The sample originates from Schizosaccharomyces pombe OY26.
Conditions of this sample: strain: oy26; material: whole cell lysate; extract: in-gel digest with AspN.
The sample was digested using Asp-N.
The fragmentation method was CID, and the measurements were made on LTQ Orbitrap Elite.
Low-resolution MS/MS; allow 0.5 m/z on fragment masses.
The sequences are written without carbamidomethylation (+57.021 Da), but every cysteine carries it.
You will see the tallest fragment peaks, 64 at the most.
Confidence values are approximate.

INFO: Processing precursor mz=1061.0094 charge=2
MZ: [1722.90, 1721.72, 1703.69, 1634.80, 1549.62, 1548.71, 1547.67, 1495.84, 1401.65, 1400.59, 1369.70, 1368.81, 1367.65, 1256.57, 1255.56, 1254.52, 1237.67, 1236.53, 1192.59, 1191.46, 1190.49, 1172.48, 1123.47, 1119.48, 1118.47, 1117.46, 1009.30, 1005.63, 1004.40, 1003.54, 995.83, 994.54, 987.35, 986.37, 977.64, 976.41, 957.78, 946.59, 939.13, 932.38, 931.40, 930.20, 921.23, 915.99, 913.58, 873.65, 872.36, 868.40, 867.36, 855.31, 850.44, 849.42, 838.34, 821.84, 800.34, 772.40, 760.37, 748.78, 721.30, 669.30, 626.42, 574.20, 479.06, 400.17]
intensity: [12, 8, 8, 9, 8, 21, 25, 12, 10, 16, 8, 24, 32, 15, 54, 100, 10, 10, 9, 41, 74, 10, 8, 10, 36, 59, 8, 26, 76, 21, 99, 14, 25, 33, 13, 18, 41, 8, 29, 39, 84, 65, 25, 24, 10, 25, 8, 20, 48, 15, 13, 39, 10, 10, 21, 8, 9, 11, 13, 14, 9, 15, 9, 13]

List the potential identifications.
DEAYFKIHGEPLFSSHML, 99%

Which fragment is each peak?
400.17 (y(3) +HML); 574.20 (y(5) +SS); 721.30 (y(6) +F); 931.40 (y(8) +PL); 1117.46 (y(10) +GE); 1254.52 (y(11) +H); 1367.65 (y(12) +I); 1495.84 (y(13) +K); 748.78 (y(13)^2); 821.84 (y(14)^2 +F); 939.13 (y(16)^2 +AY); 1003.54 (y(17)^2 +E); 479.06 (b(4)); 867.36 (b(7) +FKI); 1004.40 (b(8) +H); 1190.49 (b(10) +GE); 1400.59 (b(12) +PL); 1547.67 (b(13) +F); 1634.80 (b(14) +S); 1721.72 (b(15) +S); 1236.53 (y(11)-H2O); 994.54 (y(17)-H2O^2); 849.42 (b(7)-H2O); 986.37 (b(8)-H2O); 1172.48 (b(10)-H2O); 1703.69 (b(15)-H2O); 976.41 (a(8)); 930.20 (b(16)^2 or y(16)-H2O^2); 850.44 (b(7)-H2O M+1); 868.40 (b(7) M+1); 932.38 (y(8) M+1); 1118.47 (y(10) M+1); 1191.46 (b(10) M+1); 1255.56 (y(11) M+1); 1368.81 (y(12) M+1); 1401.65 (b(12) M+1); 1548.71 (b(13) M+1)

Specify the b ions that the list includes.
b4, b7, b8, b10, b12, b13, b14 and b15.

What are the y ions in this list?
y3, y5, y6, y8, y10, y11, y12, y13, y14, y16 and y17.

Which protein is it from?
Fructose-bisphosphate aldolase (fba1, P36580), residues 125 to 142.

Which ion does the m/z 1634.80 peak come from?
The peak at m/z 1634.80 belongs to b(14), i.e. the first 14 residues (DEAYFKIHGEPLFS), charge 1+.